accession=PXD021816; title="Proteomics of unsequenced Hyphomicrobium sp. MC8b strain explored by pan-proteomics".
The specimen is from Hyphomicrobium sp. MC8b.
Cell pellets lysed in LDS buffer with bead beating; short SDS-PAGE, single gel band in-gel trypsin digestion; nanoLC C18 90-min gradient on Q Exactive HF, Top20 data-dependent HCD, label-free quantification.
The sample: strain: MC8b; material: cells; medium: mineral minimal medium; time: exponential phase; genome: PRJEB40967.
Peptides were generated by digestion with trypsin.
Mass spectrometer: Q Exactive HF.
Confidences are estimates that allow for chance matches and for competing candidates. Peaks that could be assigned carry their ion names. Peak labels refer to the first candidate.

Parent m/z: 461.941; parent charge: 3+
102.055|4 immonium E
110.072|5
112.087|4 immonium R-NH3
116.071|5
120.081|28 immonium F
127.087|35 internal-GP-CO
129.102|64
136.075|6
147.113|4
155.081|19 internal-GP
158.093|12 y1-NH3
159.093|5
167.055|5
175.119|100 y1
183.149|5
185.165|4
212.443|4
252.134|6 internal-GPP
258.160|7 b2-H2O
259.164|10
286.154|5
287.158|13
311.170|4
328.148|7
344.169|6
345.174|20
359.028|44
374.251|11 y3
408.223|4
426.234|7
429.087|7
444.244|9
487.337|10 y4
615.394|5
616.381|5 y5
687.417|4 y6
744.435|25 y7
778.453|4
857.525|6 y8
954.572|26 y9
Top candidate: FKGPPIGAEIAKR
How sure: very high, 98%
Elemental formula: C64H106N18O16
Calculated mass: 1382.8034 Da
Bonds covered: 8 of 12
Measured neutral mass: 1382.801 Da
Order taken from the database: F1-P4, A11-K12